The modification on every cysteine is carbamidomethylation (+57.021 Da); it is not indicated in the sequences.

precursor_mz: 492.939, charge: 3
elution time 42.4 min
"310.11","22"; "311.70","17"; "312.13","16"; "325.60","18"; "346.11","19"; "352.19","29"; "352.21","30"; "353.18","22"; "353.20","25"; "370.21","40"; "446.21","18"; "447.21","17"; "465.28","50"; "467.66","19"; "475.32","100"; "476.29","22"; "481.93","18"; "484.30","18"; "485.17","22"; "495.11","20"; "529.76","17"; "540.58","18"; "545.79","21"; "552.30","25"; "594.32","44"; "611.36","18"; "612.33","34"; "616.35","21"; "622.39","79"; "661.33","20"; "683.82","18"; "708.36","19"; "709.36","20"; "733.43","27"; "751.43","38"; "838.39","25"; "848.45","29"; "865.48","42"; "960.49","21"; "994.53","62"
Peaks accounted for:
475.32  y4
622.39  y5
311.70  y5++
751.43  y6
865.48  y7
994.53  y8
370.21  b3
612.33  b5
733.43  y6-H2O
848.45  y7-NH3
545.79  y9-NH3++
352.19  b3-H2O
353.18  b3-NH3
465.28  b4-H2O
594.32  b5-H2O
708.36  b6-H2O
709.36  b6-NH3
838.39  b7-NH3
476.29  int FSLK
Peptide matches:
1) QQLLENEFSLKK | 99%
Modified residues: none; Theoretical neutral mass: 1475.7984 Da; Bond coverage: 6 of 11; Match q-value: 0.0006; Precursor neutral mass: 1475.795 Da; Residues the ladder does not order: Q1-L3, S9-K12

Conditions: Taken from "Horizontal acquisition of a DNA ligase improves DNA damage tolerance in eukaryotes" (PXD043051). This sample is of Adineta vaga origin. Sample details: material: whole animal soluble protein extract. Cleavage enzyme: trypsin. Analysis was carried out on timsTOF Pro.